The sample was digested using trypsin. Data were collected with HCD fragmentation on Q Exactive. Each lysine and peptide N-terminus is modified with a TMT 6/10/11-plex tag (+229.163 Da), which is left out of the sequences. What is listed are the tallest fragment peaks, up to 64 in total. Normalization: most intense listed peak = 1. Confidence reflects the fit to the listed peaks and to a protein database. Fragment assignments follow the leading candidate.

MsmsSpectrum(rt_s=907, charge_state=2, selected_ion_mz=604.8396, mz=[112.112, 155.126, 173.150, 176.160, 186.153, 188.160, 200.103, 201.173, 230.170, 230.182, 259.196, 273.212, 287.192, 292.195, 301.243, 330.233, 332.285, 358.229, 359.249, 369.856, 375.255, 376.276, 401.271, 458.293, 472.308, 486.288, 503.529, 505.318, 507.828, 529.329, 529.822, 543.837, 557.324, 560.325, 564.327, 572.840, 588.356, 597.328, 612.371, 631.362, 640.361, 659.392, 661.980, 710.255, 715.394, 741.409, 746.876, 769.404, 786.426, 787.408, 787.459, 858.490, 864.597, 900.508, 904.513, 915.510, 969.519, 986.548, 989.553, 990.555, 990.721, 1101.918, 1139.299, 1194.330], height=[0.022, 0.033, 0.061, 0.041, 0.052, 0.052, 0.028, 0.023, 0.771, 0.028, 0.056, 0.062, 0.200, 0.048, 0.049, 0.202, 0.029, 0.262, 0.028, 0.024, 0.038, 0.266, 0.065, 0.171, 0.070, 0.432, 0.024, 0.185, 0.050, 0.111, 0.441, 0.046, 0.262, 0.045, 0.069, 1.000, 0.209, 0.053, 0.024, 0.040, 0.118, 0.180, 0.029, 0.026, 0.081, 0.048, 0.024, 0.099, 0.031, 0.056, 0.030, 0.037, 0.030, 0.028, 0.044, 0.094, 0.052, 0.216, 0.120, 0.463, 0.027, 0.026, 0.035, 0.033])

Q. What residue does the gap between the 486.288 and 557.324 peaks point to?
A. The observed gap, 71.036, agrees with the residue mass of alanine (A), 71.037.

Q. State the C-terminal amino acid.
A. Lysine, i.e. K.

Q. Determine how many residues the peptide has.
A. Its length is 7 residues.

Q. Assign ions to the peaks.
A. intact tag 230.170, a1 259.196, b1 287.192, a2 330.233, b2 358.229, y1-NH3 359.249, y1 376.276, a3 458.293, b3 486.288, y2 505.318, a4 529.329, b4 557.324, p-CH4SO²⁺ 572.840, y3-CH4SO 588.356, b5-CH4SO 640.361, y4-CH4SO 659.392, b6-CH4SO 769.404, y6-CH4SO 858.490

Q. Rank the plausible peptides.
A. GAQAM(ox)EK, probability 99%

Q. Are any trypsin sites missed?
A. Count: 0.

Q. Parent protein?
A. Seed biotin-containing protein SBP65 (KIW84_057599, A0A9D4X1H4, Pisum sativum), residues 211 to 217.